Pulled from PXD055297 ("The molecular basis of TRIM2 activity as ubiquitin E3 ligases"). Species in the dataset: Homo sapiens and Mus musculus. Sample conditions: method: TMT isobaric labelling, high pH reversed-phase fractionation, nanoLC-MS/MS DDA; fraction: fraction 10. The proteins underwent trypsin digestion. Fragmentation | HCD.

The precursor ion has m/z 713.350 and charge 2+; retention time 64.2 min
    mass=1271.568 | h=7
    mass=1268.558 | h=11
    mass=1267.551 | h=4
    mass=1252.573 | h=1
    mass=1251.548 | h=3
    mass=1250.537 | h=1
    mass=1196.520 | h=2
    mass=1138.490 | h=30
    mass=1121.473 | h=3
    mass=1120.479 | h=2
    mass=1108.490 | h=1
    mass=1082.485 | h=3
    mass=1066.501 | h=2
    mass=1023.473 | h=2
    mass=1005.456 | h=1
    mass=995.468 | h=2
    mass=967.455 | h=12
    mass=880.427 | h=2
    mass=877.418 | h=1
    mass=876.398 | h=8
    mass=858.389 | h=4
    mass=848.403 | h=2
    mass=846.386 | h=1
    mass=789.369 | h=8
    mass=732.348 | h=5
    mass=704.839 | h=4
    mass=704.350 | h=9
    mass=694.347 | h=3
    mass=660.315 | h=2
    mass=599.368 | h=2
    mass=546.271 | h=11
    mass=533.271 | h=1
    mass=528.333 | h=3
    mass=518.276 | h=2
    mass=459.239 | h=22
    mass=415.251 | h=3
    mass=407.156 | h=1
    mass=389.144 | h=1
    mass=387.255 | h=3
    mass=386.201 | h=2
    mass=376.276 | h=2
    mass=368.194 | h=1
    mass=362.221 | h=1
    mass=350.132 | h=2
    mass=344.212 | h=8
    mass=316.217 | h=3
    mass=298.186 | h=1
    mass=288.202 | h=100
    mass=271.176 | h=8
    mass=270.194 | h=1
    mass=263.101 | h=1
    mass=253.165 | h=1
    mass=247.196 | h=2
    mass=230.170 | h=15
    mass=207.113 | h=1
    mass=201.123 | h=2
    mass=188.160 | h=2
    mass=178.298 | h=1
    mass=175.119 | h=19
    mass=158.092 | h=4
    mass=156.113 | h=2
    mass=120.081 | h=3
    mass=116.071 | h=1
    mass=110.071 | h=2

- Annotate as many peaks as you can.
  - 175.12: y1
- 288.20: y2
- 694.35: y6
- 880.43: y7
- 967.46: y8
- 1082.49: y9
- 344.21: b1
- 459.24: b2
- 546.27: b3
- 732.35: b4
- 789.37: b5
- 876.40: b6
- 1023.47: b7
- 1138.49: b8
- 158.09: y1-NH3
- 270.19: y2-H2O
- 271.18: y2-NH3
- 386.20: y3-NH3
- 533.27: y4-NH3
- 858.39: b6-H2O
- 1005.46: b7-H2O
- 1120.48: b8-H2O
- 1121.47: b8-NH3
- 316.22: a1
- 518.28: a3
- 848.40: a6
- 995.47: a7
- 704.35: precursor-H2O^2
- 704.84: precursor-NH3^2
- 263.10: int FD
- 350.13: int SFD
- 389.14: int DSW
- 407.16: int GSFD
- 120.08: imm(F)
- 230.17: cleaved tag

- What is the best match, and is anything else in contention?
  [+229.1629]-NDSWGSFDLR
Confidence in the match: 0.99